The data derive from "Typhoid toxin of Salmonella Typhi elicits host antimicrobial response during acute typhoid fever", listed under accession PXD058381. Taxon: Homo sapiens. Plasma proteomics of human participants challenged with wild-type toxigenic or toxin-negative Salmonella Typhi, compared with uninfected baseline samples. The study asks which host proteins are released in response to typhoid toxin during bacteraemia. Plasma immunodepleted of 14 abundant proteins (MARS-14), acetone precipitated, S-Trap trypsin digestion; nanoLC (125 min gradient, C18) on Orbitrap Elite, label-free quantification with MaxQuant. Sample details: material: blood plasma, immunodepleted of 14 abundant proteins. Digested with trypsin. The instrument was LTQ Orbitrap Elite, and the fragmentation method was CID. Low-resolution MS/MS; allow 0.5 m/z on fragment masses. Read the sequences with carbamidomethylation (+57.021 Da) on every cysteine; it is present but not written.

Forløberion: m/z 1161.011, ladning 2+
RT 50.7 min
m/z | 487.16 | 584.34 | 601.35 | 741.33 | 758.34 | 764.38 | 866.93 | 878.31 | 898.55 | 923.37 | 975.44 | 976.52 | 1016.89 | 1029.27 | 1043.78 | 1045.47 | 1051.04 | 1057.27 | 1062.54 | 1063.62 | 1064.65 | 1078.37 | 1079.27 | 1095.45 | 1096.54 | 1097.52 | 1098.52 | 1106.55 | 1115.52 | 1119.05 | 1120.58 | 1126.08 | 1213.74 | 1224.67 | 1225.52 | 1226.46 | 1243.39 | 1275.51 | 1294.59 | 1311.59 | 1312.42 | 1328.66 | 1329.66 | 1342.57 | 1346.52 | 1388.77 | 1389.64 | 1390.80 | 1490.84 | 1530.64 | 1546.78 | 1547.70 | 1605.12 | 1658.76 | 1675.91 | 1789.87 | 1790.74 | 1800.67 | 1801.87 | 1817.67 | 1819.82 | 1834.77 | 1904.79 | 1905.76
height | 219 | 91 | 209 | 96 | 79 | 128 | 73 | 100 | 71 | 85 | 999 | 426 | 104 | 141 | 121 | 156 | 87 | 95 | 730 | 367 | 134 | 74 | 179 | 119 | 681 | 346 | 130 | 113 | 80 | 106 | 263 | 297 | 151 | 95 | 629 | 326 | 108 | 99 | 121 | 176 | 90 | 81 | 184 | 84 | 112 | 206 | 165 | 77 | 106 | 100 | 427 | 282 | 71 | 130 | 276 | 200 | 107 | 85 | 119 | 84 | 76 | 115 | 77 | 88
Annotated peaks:
487.16 → y4
601.35 → y5
764.38 → y6
878.31 → y7
975.44 → y8
1062.54 → y9
1225.52 → y10
1388.77 → y11
1546.78 → y13
1675.91 → y14
1789.87 → y15
1016.89 → y17(2+)
1096.54 → b9
1346.52 → b11
1834.77 → b15
584.34 → y5-17
1045.47 → y9-17
1658.76 → y14-17
758.34 → b6-17
1078.37 → b9-18
1328.66 → b11-18
1329.66 → b11-17
1817.67 → b15-17
976.52 → y8 iso1
1063.62 → y9 iso1
1097.52 → b9 iso1
1226.46 → y10 iso1
1389.64 → y11 iso1
1547.70 → y13 iso1
1790.74 → y15 iso1
ID: (fo)-FNKNNEGTYYSPNYNPQSR (confidence 80%) / FNK(fo)NNEGTYYSPNYNPQSR (confidence 5%)
The doubt is over which residue is modified.
Protein match: Ceruloplasmin (CP, P00450)
Residues: 482-500
Precursor neutral mass: 2320.007 Da